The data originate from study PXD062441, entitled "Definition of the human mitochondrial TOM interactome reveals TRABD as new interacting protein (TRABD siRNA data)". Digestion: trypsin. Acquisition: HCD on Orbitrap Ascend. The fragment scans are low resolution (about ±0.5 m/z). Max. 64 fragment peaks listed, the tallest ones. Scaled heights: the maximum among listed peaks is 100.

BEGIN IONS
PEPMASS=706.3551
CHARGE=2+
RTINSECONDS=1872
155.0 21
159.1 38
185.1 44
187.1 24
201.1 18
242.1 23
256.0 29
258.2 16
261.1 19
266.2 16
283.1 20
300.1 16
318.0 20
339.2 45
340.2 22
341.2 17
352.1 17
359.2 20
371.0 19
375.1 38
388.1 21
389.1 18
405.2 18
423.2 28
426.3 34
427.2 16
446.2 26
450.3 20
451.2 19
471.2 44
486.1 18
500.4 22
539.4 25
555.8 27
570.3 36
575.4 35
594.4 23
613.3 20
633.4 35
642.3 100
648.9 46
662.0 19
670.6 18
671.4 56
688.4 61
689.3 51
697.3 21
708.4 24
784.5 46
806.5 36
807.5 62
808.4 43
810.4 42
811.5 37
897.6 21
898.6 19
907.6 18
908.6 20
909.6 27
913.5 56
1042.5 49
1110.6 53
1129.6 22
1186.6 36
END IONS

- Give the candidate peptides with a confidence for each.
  {"AGPGSEELTVTNAR(+10.01)": 0.99}

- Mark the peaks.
  185.1 → y1
256.0 → y2
283.1 → b4
352.1 → b5-H2O or y3-H2O
471.2 → y4
570.3 → y5
642.3 → y12 2+
662.0 → y13-H2O 2+
671.4 → y6
697.3 → precursor-H2O 2+
784.5 → y7
913.5 → y8
1042.5 → y9
1129.6 → y10
1186.6 → y11